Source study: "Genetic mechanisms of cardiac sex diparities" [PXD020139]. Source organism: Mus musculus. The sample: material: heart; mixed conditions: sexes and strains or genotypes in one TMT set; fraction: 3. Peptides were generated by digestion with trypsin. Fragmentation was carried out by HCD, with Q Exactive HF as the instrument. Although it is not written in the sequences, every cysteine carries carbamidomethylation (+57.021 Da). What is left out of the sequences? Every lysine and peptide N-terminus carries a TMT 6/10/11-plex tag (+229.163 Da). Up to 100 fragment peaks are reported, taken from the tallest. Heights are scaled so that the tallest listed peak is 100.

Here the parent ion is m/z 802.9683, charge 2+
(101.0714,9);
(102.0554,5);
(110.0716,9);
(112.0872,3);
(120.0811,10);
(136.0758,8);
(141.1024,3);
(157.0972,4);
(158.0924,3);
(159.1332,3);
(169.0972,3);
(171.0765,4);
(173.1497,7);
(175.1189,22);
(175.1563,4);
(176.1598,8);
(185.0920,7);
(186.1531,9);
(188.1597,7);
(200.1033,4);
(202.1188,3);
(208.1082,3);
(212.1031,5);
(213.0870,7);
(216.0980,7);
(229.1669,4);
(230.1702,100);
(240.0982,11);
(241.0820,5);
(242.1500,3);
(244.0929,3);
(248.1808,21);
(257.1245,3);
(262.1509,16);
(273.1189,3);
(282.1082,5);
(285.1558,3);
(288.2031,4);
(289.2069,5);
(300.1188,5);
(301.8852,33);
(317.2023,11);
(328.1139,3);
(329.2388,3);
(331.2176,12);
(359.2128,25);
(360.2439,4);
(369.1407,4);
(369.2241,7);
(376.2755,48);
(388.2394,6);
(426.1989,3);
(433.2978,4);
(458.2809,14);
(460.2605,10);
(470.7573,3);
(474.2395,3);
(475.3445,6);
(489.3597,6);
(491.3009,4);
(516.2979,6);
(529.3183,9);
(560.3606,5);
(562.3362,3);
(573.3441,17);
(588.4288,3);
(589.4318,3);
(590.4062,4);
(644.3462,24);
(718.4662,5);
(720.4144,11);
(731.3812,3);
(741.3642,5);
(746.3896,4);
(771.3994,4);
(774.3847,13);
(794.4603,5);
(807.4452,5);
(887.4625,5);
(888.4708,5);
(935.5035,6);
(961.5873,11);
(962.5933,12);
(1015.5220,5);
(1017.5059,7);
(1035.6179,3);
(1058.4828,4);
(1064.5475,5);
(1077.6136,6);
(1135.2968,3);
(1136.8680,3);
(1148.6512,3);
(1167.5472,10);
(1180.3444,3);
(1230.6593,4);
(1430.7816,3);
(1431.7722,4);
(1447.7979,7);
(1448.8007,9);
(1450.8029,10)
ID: SAQEEIQTLK
Match confidence: 0.90
Other candidates: nothing close
Modified residues: only the fixed ones | Theoretical neutral mass: 1603.9187 Da | Bond coverage: 8 of 9 | Observed mass: 1603.922 Da
Peaks accounted for: 101.0714 = imm(Q), 102.0554 = imm(E), 230.1702 = intact tag, 289.2069 = a1, 317.2023 = b1, 360.2439 = a2, 376.2755 = y1, 388.2394 = b2, 489.3597 = y2, 516.2979 = b3, 590.4062 = y3, 718.4662 = y4, 746.3896 = a5, 774.3847 = b5, 794.4603 = parent-NH3^2, 887.4625 = b6, 888.4708 = b6 M+1, 1015.5220 = b7